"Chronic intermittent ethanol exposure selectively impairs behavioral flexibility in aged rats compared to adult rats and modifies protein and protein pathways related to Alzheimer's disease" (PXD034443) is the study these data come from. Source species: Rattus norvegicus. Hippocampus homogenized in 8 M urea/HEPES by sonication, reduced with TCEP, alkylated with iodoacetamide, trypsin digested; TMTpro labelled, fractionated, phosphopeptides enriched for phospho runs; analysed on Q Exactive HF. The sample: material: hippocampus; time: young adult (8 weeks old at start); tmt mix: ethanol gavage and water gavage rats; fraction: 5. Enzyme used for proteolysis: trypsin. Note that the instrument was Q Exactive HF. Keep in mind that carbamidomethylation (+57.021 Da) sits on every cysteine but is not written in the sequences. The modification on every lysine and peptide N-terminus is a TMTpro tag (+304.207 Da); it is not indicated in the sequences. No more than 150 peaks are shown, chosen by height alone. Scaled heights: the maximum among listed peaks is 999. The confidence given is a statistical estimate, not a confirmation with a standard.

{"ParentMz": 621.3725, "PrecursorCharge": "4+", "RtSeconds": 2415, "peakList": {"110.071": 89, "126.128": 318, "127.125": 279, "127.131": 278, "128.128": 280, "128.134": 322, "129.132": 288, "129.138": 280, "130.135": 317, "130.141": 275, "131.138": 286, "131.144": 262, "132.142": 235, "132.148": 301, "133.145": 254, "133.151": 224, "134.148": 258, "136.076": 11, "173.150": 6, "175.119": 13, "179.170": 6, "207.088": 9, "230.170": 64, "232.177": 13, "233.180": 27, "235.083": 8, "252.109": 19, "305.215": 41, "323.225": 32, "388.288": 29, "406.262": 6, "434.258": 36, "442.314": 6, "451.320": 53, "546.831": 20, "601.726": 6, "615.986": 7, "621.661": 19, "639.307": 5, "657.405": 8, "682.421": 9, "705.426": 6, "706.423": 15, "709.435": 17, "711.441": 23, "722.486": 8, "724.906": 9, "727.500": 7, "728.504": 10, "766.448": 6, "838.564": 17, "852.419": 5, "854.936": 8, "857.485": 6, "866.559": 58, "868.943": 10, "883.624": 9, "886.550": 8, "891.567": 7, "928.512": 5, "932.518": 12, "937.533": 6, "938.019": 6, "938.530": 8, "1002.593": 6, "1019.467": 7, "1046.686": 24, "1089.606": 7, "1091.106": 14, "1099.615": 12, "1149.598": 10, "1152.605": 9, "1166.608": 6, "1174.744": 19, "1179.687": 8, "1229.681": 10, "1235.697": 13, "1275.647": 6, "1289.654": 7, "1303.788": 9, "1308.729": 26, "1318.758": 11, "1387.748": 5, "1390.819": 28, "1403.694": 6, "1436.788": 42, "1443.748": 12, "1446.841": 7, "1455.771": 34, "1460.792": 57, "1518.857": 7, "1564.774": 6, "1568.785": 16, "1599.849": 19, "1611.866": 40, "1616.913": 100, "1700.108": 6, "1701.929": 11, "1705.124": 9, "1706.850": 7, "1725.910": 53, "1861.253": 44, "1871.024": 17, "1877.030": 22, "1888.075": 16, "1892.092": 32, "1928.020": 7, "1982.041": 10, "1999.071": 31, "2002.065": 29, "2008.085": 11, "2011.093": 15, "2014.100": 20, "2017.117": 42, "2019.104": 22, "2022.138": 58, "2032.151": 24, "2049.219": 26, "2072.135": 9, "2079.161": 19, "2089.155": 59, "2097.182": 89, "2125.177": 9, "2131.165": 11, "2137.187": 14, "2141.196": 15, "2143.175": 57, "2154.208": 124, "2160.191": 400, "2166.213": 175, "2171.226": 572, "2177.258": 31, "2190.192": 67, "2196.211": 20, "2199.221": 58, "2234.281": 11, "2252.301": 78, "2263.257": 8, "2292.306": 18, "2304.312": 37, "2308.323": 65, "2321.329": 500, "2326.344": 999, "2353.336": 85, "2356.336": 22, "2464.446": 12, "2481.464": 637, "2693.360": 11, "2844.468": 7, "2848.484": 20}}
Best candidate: EKPESEQYKK
Estimated confidence: 0.90
Runners-up: -
Mods: only the fixed ones
Elemental formula: C87[13C]28H188N18[15N]8O32
Calculated monoisotopic mass: 2481.4585 Da
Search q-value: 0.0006
From protein: Arf-GAP with GTPase, ANK repeat and PH domain-containing protein 2 (Agap2, Q8CGU4)
Location: 429-438
Species: Rattus norvegicus
Fragment annotation: 126.128 (tag reporter), 127.125 (tag reporter), 127.131 (tag reporter), 128.128 (tag reporter), 128.134 (tag reporter), 129.132 (tag reporter), 129.138 (tag reporter), 130.135 (tag reporter), 130.141 (tag reporter), 131.138 (tag reporter), 131.144 (tag reporter), 132.142 (tag reporter), 132.148 (tag reporter), 133.145 (tag reporter), 133.151 (tag reporter), 134.148 (tag reporter), 136.076 (imm. Y), 305.215 (intact tag), 406.262 (a1), 434.258 (b1), 442.314 (y2++), 451.320 (y1), 546.831 (b4++), 838.564 (a2), 866.559 (b2), 883.624 (y2), 1046.686 (y3), 1174.744 (y4), 1179.687 (b5), 1303.788 (y5), 1308.729 (b6), 1390.819 (y6), 1436.788 (b7), 1599.849 (b8), 1616.913 (y8), 2032.151 (b9), 2049.219 (y9)